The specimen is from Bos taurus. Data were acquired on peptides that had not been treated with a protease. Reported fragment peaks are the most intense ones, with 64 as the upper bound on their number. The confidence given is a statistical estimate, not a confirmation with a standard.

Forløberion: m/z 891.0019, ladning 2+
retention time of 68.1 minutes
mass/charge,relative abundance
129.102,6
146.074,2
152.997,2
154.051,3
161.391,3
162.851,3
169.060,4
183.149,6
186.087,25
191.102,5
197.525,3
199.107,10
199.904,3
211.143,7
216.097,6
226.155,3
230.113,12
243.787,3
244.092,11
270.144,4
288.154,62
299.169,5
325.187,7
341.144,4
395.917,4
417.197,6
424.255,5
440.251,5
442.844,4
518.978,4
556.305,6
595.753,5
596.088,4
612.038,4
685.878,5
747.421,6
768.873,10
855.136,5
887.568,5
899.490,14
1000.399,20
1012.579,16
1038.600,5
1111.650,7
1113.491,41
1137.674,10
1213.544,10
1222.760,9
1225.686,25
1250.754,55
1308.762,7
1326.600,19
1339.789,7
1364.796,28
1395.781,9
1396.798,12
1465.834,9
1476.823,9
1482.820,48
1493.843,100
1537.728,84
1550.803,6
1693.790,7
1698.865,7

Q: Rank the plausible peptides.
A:
1. GQISGLNVLRVINEPTA [firm, 99%]

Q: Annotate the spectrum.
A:
| m/z | ion |
|---|---|
| 169.06 | b2-NH3 |
| 186.09 | b2 |
| 191.10 | y2 |
| 199.11 | internal PT |
| 216.10 | internal NE-CO |
| 244.09 | internal NE |
| 270.14 | y3-H2O |
| 288.15 | y3 |
| 299.17 | b3 |
| 341.14 | internal NEP |
| 417.20 | y4 |
| 556.31 | b6 |
| 747.42 | b14^2+ |
| 899.49 | y8 |
| 1012.58 | y9 |
| 1038.60 | b10 |
| 1111.65 | y10 |
| 1137.67 | b11 |
| 1222.76 | a12 |
| 1225.69 | y11 |
| 1250.75 | b12 |
| 1364.80 | b13 |
| 1395.78 | y13 |
| 1465.83 | a14 |
| 1476.82 | b14-NH3 |
| 1482.82 | y14 |
| 1493.84 | b14 |

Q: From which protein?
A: Stress-70 protein, mitochondrial (HSPA9, Q3ZCH0), residues 209 to 225.

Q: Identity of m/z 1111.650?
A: It is y10 at m/z 1111.650: the last 10 residues (VLRVINEPTA), charge 1+.